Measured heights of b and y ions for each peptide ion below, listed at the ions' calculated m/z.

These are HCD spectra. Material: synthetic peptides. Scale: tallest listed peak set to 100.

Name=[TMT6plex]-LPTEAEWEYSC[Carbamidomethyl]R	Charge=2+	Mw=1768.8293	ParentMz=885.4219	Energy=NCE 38
175.119/23 "y1"
335.150/8 "y2"
343.254/100 "b1"
422.182/8 "y3"
440.307/3 "b2"
541.355/4 "b3"
585.245/37 "y4"
670.397/14 "b4"
714.288/16 "y5"
741.434/10 "b5"
870.477/25 "b6"
900.367/29 "y6"
1029.409/6 "y7"
1056.556/5 "b7"
1100.447/24 "y8"
1185.599/8 "b8"
1229.489/8 "y9"
1330.537/7 "y10"
1348.662/2 "b9"
1427.590/70 "y11"
END

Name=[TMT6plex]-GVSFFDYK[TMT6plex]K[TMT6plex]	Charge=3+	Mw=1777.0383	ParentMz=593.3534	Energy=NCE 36
287.192/12 "b1"
367.270/3 "y2^2+"
376.276/18 "y1"
386.260/16 "b2"
448.802/100 "y3^2+"
473.292/11 "b3"
506.316/6 "y4^2+"
579.850/6 "y5^2+"
620.361/11 "b4"
653.384/5 "y6^2+"
696.900/16 "y7^2+"
701.892/6 "b8^2+"
733.534/3 "y2"
746.434/5 "y8^2+"
767.429/6 "b5"
882.456/53 "b6"
896.597/5 "y3"
1011.624/4 "y4"
1045.519/3 "b7"
1158.692/3 "y5"
1305.761/1 "y6"
1392.793/5 "y7"
END

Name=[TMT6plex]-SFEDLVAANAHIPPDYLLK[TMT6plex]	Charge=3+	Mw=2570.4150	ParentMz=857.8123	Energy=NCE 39
376.276/37 "y1"
464.271/3 "b2"
489.297/5 "y6^2+"
489.360/26 "y2"
537.823/60 "y7^2+"
593.313/6 "b3"
602.444/14 "y3"
692.857/25 "b11^2+"
708.340/36 "b4"
749.399/5 "b12^2+"
765.507/26 "y4"
821.424/38 "b5"
880.534/16 "y5"
920.493/44 "b6"
977.587/31 "y6"
991.530/28 "b7"
1062.567/24 "b8"
1074.640/100 "y7"
1176.610/25 "b9"
1187.724/3 "y8"
1247.647/43 "b10"
1384.706/5 "b11"
END

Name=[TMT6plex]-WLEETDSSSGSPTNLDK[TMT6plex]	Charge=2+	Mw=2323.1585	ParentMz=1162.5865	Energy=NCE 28
376.276/100 "y1"
416.250/26 "b1"
491.303/19 "y2"
529.334/20 "b2"
604.387/8 "y3"
658.376/25 "b3"
718.430/9 "y4"
787.419/22 "b4"
819.477/2 "y5"
888.466/9 "b5"
916.530/38 "y6"
1003.493/47 "b6"
1060.584/10 "y8"
1090.525/10 "b7"
1147.616/17 "y9"
1177.557/9 "b8"
1234.648/8 "y10"
1264.589/6 "b9"
1321.680/33 "y11"
1408.643/13 "b11"
1436.707/5 "y12"
1537.754/5 "y13"
1606.743/1 "b13"
1666.797/3 "y14"
1795.839/2 "y15"
1908.924/2 "y16"
1948.897/6 "b16"
END

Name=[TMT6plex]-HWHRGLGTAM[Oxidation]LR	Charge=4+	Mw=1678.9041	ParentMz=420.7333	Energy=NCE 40
175.119/100 "y1"
184.118/13 "b1^2+"
282.828/11 "b4^3+"
288.203/56 "y2"
301.835/11 "b5^3+"
339.530/2 "b6^3+"
345.687/5 "b3^2+"
358.537/6 "b7^3+"
367.229/85 "b1"
423.738/16 "b4^2+"
435.238/22 "y3"
452.249/18 "b5^2+"
506.276/11 "y4"
508.791/15 "b6^2+"
537.301/40 "b7^2+"
553.308/18 "b2"
587.825/9 "b8^2+"
623.344/6 "b9^2+"
690.367/8 "b3"
834.450/3 "y8"
END

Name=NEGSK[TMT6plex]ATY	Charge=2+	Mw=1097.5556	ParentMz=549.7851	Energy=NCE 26
182.081/17 "y1"
244.093/29 "b2"
283.129/19 "y2"
428.242/10 "y6^2+"
459.248/35 "b7^2+"
711.424/16 "y4"
745.404/18 "b5"
798.456/23 "y5"
816.441/23 "b6"
855.477/100 "y6"
END

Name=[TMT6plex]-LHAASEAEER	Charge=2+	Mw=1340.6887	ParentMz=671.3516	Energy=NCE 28
175.119/44 "y1"
304.162/100 "y2"
343.254/80 "b1"
419.735/5 "b6^2+"
433.204/3 "y3"
455.253/10 "b7^2+"
480.313/36 "b2"
500.228/22 "y9^2+"
504.241/36 "y4"
519.775/14 "b8^2+"
551.350/21 "b3"
584.296/15 "b9^2+"
622.387/13 "b4"
633.284/3 "y5"
709.419/5 "b5"
720.316/10 "y6"
791.353/23 "y7"
838.462/30 "b6"
862.390/36 "y8"
909.499/9 "b7"
999.449/77 "y9"
1038.542/63 "b8"
1167.584/25 "b9"
END

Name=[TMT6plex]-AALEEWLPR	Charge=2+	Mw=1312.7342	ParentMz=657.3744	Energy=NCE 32
175.119/19 "y1"
272.172/41 "y2"
301.207/33 "b1"
372.244/24 "b2"
385.256/8 "y3"
485.328/19 "b3"
571.335/71 "y4"
614.371/45 "b4"
700.378/37 "y5"
743.414/100 "b5"
829.420/12 "y6"
929.493/59 "b6"
942.504/16 "y7"
1013.541/31 "y8"
1042.577/47 "b7"
END